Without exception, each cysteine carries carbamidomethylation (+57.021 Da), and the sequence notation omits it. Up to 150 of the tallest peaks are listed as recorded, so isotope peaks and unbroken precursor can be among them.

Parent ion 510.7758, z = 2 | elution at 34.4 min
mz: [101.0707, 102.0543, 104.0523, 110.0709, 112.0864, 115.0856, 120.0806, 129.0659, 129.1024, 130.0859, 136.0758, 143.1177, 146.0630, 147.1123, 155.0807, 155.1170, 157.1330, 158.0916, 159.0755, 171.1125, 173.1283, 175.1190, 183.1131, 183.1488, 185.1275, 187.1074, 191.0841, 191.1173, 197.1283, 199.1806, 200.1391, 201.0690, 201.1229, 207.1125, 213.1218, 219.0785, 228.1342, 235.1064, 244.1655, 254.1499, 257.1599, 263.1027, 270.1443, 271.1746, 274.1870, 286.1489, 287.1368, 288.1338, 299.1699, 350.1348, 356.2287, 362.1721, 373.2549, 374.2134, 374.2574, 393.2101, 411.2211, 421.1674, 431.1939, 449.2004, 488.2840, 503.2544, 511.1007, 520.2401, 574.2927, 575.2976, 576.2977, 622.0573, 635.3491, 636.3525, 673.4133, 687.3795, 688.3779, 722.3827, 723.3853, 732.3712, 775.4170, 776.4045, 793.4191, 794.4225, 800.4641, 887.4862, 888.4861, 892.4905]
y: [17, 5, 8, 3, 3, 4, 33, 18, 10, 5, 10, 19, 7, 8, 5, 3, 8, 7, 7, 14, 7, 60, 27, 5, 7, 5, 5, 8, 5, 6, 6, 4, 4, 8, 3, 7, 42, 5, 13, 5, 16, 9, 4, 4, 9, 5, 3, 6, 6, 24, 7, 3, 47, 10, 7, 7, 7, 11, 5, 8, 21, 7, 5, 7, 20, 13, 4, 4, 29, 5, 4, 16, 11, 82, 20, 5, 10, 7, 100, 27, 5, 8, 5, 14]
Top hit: GAVASFDVVR, probability 0.99
Modifications: none
Theoretical neutral mass: 1019.5400 Da
Explained intensity: 64%
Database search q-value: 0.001
Neutral mass: 1019.537 Da
Residues the ladder does not order: G1-A2
Ions assigned: 793.42 [y7], 722.38 [y6], 175.12 [y1], 373.25 [y3], 228.13 [b3], 120.08 [Imm-F], 635.35 [y5], 794.42 [y7 isotope], 350.13 [internal SFD], 488.28 [y4], 723.39 [y6 isotope], 143.12 [internal AV-CO], 129.07 [b2], 101.07 [a2], 257.16 [y2-NH3], 171.11 [internal AV], 892.49 [y8], 263.10 [internal FD], 274.19 [y2], 449.20 [internal SFDV], 207.11 [internal SF-CO], 158.09 [y1-NH3], 159.08 [internal AS], 374.26 [y3 isotope], 356.23 [y3-NH3], 200.14 [a3], 299.17 [b4], 636.35 [y5 isotope], 235.11 [internal SF], 271.17 [a4], 362.17 [internal FDV], 112.09 [Imm-R-NH3]

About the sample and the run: Sample source (organism): Arabidopsis thaliana. Conditions of this sample: material: flowers; genotype: ILP1-GFP transgenic; treatment: pull-down with ILP1-GFP bait; extract: GFP-Trap immunoprecipitate. Enzyme used for proteolysis: trypsin. For these measurements the instrument was LTQ Orbitrap Elite and fragmentation was done by HCD.